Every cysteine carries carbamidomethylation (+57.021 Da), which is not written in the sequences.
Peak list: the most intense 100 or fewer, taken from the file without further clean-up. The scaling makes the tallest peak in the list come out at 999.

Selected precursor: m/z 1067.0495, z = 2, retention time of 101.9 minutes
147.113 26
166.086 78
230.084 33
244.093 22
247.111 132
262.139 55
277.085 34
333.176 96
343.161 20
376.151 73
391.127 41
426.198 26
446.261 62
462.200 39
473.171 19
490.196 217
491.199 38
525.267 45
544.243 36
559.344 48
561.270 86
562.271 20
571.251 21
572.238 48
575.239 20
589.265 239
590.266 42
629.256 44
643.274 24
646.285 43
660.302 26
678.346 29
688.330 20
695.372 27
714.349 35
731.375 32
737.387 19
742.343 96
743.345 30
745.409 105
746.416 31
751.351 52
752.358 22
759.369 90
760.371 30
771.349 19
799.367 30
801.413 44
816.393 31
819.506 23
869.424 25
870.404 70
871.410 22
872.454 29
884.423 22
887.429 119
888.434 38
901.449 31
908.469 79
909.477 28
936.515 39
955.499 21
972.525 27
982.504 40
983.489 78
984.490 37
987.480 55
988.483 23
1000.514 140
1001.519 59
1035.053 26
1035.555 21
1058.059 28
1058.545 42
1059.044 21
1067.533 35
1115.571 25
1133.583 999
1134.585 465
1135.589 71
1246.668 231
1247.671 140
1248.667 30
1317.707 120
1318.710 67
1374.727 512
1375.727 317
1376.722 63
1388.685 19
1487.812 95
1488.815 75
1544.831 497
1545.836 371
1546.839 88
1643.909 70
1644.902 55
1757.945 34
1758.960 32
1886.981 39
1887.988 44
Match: VM(+15.99)ENVGLGALPQYGELLADK
Match probability: 99%
Calculated monoisotopic mass: 2132.0824 Da
Share of listed intensity explained: 90%
Protein: B-cell lymphoma/leukemia 11B (BCL11B, Q9C0K0)
Explained peaks: y10 at 1133.583; y13 at 1374.727; y15 at 1544.831; y10 M+1 at 1134.585; y15 M+1 at 1545.836; y13 M+1 at 1375.727; b5 at 589.265; y11 at 1246.668; b4 at 490.196; y11 M+1 at 1247.671; b10 at 1000.514; b2 at 247.111; y12 at 1317.707; b9 at 887.429; y7 at 745.409; y3 at 333.176; b7-17 at 742.343; y14 at 1487.812; b7 at 759.369; y15 M+2 at 1546.839; a5 at 561.270; y8 at 908.469; b10-17 at 983.489; y14 M+1 at 1488.815; b3 at 376.151; y10 M+2 at 1135.589; y16 at 1643.909; b9-17 at 870.404; y12 M+1 at 1318.710; y13 M+2 at 1376.722; y4 at 446.261; b10 M+1 at 1001.519; y2 at 262.139; y16 M+1 at 1644.902; b5-17 at 572.238; y5 at 559.344; b5-64 at 525.267; y18 M+1 at 1887.988; b6-17 at 629.256; b6 at 646.285; b5 M+1 at 590.266; int M(+15.99)EN at 391.127; b10-18 at 982.504; y18 at 1886.981; a4 at 462.200; b10-64 at 936.515; b9 M+1 at 888.434; b4 M+1 at 491.199; b10-17 M+1 at 984.490; y17 at 1757.945; int M(+15.99)E at 277.085; a7 at 731.375; y17 M+1 at 1758.960; y7 M+1 at 746.416; b8 at 816.393; b7 M+1 at 760.371; b8-17 at 799.367; y11 M+2 at 1248.667; b7-17 M+1 at 743.345; y8 M+1 at 909.477; b7-64 at 695.372; p-64(2+) at 1035.053; b4-64 at 426.198; y1 at 147.113; y10-18 at 1115.571; b9-18 at 869.424; int EN at 244.093; b9-17 M+1 at 871.410; b5-18 at 571.251; p-64(2+) M+1 at 1035.555; a5 M+1 at 562.271; int PQYGEL at 688.330; int ENV at 343.161; b4-17 at 473.171; b13 at 1388.685

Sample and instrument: The sample material stems from Homo sapiens. Sample details: strain: U2OS; treatment: untreated; time: 0 h; extract: His10-SUMO-2 conjugate purification (denaturing). The protein sample was treated with trypsin for digestion. The peptide ions were fragmented by HCD.